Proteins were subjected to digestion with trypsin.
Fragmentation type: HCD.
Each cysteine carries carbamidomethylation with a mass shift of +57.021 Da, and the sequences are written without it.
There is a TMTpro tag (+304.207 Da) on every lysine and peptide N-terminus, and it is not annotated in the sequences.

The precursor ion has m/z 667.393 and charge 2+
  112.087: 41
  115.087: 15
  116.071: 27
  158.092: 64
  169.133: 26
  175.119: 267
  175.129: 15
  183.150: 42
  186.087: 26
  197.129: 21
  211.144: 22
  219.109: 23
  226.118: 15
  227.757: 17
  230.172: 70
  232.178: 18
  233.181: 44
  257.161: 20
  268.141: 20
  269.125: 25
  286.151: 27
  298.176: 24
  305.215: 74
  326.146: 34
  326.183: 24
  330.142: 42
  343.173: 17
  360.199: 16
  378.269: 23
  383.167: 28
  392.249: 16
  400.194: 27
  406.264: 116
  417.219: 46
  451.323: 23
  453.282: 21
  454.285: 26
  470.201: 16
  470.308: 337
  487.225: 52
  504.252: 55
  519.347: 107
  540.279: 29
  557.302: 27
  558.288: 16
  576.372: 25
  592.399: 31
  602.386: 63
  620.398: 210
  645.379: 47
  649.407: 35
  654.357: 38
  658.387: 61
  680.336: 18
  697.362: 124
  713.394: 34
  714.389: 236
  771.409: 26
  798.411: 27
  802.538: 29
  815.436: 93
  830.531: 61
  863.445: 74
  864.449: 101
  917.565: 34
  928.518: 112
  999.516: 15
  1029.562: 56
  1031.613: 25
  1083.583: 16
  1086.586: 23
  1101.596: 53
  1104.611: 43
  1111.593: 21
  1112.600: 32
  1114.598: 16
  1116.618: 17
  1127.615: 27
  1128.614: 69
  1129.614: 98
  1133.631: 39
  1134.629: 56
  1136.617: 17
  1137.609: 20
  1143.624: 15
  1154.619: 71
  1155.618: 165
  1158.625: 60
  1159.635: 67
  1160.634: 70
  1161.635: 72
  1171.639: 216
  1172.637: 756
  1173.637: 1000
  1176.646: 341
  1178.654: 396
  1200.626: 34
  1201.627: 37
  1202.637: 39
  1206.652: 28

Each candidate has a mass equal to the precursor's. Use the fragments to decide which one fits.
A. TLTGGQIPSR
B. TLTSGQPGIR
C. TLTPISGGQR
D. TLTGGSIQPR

Option C: TLTPISGGQR.

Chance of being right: 0.99
Peaks accounted for:
- y1, 175.119
- y3, 360.199
- y4, 417.219
- y5, 504.252
- y7, 714.389
- y8, 815.436
- y9, 928.518
- b1, 406.264
- b2, 519.347
- b3, 620.398
- b5, 830.531
- b6, 917.565
- b8, 1031.613
- y1-NH3, 158.092
- y2-NH3, 286.151
- y3-NH3, 343.173
- y4-NH3, 400.194
- y5-NH3, 487.225
- y7-NH3, 697.362
- y8-NH3, 798.411
- b3-H2O, 602.386
- a1, 378.269
- a3, 592.399
- a5, 802.538
- p-H2O^2, 658.387
- int(PIS), 298.176
- int(SGGQ), 330.142
- int(PISGGQ), 540.279
- Imm-R-NH3, 112.087
- intact tag, 305.215
Looks chimeric with: SLDQDPVVR/2 at m/z 666.88, with y4 470.308, y6 713.394, b5 863.445, b8 1158.625